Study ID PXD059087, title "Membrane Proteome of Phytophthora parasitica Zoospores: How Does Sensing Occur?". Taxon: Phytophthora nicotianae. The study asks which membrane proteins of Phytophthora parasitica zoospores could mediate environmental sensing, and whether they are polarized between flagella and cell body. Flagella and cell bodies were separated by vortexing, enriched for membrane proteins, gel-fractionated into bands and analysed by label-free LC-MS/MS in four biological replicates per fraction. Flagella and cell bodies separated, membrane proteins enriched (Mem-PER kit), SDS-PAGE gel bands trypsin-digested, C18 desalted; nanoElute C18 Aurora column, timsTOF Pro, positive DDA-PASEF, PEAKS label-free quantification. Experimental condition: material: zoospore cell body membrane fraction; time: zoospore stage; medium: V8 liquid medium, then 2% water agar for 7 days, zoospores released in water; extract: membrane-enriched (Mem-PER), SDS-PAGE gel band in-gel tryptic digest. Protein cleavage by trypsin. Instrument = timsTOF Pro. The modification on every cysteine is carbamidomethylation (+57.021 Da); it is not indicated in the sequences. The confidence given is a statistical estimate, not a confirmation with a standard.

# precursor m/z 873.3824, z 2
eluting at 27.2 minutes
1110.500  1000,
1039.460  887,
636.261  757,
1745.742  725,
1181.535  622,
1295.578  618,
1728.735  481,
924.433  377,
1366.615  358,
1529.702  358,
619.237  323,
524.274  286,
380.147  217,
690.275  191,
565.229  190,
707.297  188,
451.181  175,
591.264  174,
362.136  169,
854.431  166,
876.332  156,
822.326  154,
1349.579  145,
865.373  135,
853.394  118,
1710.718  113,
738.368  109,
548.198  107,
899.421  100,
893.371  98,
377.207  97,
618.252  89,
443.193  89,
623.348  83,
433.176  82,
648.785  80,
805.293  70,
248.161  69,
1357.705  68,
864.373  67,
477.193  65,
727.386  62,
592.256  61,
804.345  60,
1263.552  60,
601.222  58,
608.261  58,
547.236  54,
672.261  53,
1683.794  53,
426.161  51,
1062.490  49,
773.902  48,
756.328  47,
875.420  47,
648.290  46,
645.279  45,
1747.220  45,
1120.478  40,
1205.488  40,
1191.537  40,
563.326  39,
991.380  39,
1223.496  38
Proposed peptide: DTYANAADADDVFETK
Confidence: very strong
PTMs: none
Share of listed intensity explained: 75%
Cleavages seen: 13 of 15
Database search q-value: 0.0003
Order not fixed by the main ion series: D1-T2, T15-K16
Fragment annotation: 248.161 is y_2; 377.207 is y_3; 524.274 is y_4; 623.348 is y_5; 738.368 is y_6; 853.394 is y_7; 924.433 is y_8; 1039.460 is y_9; 1110.500 is y_10; 1181.535 is y_11; 591.264 is y_11^2; 1295.578 is y_12; 648.290 is y_12^2; 1366.615 is y_13; 1529.702 is y_14; 380.147 is b_3; 451.181 is b_4; 565.229 is b_5; 636.261 is b_6; 707.297 is b_7; 822.326 is b_8; 893.371 is b_9; 547.236 is y_10-NH3^2; 1349.579 is y_13-NH3; 756.328 is y_14-H2O^2; 362.136 is b_3-H2O; 433.176 is b_4-H2O; 548.198 is b_5-NH3; 618.252 is b_6-H2O; 619.237 is b_6-NH3; 690.275 is b_7-NH3; 805.293 is b_8-NH3; 876.332 is b_9-NH3; 991.380 is b_10-NH3; 865.373 is a_9; 864.373 is precursor-H2O^2